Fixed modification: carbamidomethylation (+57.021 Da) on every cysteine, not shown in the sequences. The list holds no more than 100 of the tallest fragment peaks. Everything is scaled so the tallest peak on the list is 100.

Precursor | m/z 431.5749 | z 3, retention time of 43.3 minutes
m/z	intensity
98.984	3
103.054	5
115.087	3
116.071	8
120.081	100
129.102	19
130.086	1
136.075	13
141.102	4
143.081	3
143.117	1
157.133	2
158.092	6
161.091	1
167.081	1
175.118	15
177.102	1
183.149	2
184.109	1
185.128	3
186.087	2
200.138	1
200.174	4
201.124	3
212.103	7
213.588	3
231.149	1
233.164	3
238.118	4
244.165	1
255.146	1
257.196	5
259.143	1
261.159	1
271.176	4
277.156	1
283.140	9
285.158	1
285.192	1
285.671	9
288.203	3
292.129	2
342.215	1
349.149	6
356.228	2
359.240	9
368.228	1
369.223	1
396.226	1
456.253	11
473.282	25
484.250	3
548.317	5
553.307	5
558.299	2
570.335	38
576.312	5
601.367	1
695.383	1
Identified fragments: 175.118 is y1 +R; 288.203 is y2 +L; 359.240 is y3 +A; 473.282 is y4 +N; 570.335 is y5 +P; 285.671 is y5^2; 285.192 is b3 +KVG; 356.228 is b4 +A; 576.312 is b6 +YG; 158.092 is y1-NH3; 271.176 is y2-NH3; 342.215 is y3-NH3; 456.253 is y4-NH3; 553.307 is y5-NH3; 277.156 is y5-NH3^2; 558.299 is b6-H2O; 200.174 is a2; 257.196 is a3; 548.317 is a6; 157.133 is int(AL-CO); 184.109 is int(PN-CO); 185.128 is int(AL); 186.087 is int(NA); 212.103 is int(PN); 283.140 is int(PNA); 292.129 is int(GAY); 349.149 is int(GAYG); 396.226 is int(PNAL); 120.081 is immonium F; 136.075 is immonium Y
ID: KVGAYGFPNALR
Assignment confidence: firm, 99%
Close rivals: n/a
Mods: none
Calculated mass: 1291.7037 Da
Error: -0.6 ppm
Share of listed intensity explained: 78%
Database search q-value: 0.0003
Measured neutral mass: 1291.703 Da
Residues the ladder does not order: K1-G3, Y5-G6

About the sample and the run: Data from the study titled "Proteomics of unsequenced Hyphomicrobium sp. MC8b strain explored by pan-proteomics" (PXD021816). The specimen is from Hyphomicrobium sp. MC8b. The sample: strain: MC8b; material: cells; medium: mineral minimal medium; time: exponential phase; genome: PRJEB40967. The digestion used trypsin. For these measurements the instrument was Q Exactive HF.